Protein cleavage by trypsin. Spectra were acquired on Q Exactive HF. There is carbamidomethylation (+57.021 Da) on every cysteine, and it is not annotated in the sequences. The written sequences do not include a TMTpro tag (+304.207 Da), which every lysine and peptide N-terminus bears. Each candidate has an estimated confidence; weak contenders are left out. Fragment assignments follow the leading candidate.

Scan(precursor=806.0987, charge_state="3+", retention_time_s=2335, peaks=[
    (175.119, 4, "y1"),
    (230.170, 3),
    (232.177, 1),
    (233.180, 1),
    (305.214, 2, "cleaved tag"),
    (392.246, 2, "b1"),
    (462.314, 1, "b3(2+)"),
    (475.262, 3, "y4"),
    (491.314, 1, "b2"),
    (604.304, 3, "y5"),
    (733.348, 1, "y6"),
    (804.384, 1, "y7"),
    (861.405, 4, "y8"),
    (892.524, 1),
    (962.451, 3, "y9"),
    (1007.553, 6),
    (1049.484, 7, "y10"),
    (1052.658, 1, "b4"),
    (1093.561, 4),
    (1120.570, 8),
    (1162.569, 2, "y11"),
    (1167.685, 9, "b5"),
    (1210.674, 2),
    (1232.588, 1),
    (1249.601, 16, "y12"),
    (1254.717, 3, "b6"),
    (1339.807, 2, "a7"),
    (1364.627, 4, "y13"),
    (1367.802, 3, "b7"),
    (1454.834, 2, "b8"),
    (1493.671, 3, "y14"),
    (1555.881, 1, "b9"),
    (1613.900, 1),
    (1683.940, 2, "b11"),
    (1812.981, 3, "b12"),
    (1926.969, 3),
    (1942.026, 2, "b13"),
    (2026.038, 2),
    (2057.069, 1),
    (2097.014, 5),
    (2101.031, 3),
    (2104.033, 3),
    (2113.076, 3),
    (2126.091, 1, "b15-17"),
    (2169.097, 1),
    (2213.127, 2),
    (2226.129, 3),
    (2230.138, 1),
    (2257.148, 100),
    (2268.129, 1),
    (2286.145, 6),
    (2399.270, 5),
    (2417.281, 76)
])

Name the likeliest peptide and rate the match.
SVKEDSLSTGAEENSVR
Estimated probability: 99%
Next best: none

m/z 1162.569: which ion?
The ion at m/z 1162.569 is y11, corresponding to the last 11 residues (LSTGAEENSVR), charge 1+.

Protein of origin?
Isoform 2 of Breast carcinoma-amplified sequence 1 homolog (Bcas1, Q3ZB98-2), residues 381 to 397.

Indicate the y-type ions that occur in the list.
y1, y4, y5, y6, y7, y8, y9, y10, y11, y12, y13 and y14.

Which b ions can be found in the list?
b1, b2, b3, b4, b5, b6, b7, b8, b9, b11, b12 and b13.